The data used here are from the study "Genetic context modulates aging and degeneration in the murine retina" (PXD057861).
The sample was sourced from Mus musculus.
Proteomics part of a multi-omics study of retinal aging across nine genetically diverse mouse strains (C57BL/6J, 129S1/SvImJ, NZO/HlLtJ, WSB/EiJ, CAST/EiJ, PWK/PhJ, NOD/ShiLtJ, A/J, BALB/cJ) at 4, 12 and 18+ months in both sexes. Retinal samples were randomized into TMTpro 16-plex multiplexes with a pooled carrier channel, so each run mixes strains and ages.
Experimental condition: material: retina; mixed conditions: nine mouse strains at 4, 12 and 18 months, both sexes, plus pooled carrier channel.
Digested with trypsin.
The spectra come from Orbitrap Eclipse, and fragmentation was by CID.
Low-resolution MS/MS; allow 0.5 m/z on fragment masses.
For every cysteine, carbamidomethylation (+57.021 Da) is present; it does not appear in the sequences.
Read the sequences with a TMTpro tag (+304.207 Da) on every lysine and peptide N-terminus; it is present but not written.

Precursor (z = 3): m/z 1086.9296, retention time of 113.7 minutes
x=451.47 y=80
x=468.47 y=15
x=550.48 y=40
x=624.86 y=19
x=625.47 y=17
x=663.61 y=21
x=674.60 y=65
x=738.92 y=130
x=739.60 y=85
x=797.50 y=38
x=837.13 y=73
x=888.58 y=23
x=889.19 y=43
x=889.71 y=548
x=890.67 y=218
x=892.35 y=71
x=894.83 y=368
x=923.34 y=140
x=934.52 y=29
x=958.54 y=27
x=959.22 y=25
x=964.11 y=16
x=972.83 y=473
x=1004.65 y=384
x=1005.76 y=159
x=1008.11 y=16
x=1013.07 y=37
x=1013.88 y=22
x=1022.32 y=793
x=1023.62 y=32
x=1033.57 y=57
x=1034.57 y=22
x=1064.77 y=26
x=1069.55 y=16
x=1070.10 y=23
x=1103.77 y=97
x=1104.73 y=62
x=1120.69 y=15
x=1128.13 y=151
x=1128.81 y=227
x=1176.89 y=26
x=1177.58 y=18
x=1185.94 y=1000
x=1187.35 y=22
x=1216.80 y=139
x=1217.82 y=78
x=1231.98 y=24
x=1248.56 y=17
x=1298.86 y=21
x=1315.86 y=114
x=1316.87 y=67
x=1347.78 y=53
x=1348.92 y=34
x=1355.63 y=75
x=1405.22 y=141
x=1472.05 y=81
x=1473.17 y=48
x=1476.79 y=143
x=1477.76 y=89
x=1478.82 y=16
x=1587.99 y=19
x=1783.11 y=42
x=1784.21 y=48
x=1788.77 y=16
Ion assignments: y1 +K (451.47); y2 +V (550.48); y3 +L (663.61); y5 +PE (889.71); y6 +D (1004.65); y7 +V (1103.77); y8 +L (1216.80); y9 +V (1315.86); y11 +GV (1472.05); y14 +PVD (1783.11); y14++ (892.35); y20++ (1231.98); b4 (797.50); b5 +H (934.52); b6 +V (1033.57); b7 +S (1120.69); b9 +QV (1347.78); b9++ (674.60); b10 +E (1476.79); b10++ (738.92); b12++ +PV (837.13); b13++ +D (894.83); b14++ +G (923.34); b15++ +V (972.83); b16++ +V (1022.32); b18++ +LV (1128.13); b19++ +D (1185.94); b23++ (1405.22); b16-H2O++ (1013.07); y5 isotope (890.67); y6 isotope (1005.76); b6 isotope (1034.57); y8 isotope (1217.82); y9 isotope (1316.87); b9 isotope (1348.92); y11 isotope (1473.17); b10 isotope (1477.76); y14 isotope (1784.21)
Assignment: DYVDHVSQVEPVDGVVLVDPELVK
Match confidence: near certain, 99%
PTMs: only the fixed ones
Elemental formula: C135[13C]14H238N30[15N]4O46
Calculated mass: 3257.7681 Da
Precursor error: -0.3 ppm
Share of listed intensity explained: 87%
Backbone bonds with an ion: 17 of 23
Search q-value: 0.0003
Protein match: S-arrestin (Sag, P20443)
Species: Mus musculus